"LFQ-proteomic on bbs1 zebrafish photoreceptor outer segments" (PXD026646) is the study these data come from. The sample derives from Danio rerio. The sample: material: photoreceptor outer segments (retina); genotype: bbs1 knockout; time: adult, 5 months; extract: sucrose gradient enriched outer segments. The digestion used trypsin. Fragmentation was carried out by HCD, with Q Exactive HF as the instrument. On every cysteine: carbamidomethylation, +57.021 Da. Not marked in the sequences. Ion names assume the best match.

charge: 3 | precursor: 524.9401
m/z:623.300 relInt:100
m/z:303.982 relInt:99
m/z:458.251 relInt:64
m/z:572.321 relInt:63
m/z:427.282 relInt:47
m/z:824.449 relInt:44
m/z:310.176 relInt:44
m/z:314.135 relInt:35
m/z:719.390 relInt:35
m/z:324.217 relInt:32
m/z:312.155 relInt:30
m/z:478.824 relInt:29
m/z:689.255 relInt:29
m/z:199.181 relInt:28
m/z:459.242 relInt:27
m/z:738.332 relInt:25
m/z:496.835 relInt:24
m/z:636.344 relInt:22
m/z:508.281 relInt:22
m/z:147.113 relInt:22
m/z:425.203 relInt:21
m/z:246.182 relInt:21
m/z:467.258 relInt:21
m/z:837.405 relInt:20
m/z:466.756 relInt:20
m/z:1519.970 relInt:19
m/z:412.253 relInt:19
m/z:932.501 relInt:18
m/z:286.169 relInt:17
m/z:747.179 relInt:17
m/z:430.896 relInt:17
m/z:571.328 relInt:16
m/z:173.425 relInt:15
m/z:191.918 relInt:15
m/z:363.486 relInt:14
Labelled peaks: 147.113 -> y(1), 286.169 -> b(5)-H2O++, 310.176 -> y(2), 312.155 -> y(5)++, 314.135 -> int DPT, 425.203 -> y(3), 458.251 -> b(4)-H2O, 466.756 -> b(8)-H2O++, 467.258 -> b(8)-H2O++ isotope, 571.328 -> b(5)-H2O, 572.321 -> b(5)-NH3, 623.300 -> y(5), 719.390 -> b(6)-NH3, 738.332 -> y(6), 837.405 -> y(7), 932.501 -> b(8)-H2O
Likeliest peptide: QPIHIFVDPTDYK
Match confidence: near certain
Formula: C74H109N17O21
Precursor mass error: +0.0 ppm
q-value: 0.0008
Species: Danio rerio
Observed mass: 1571.798 Da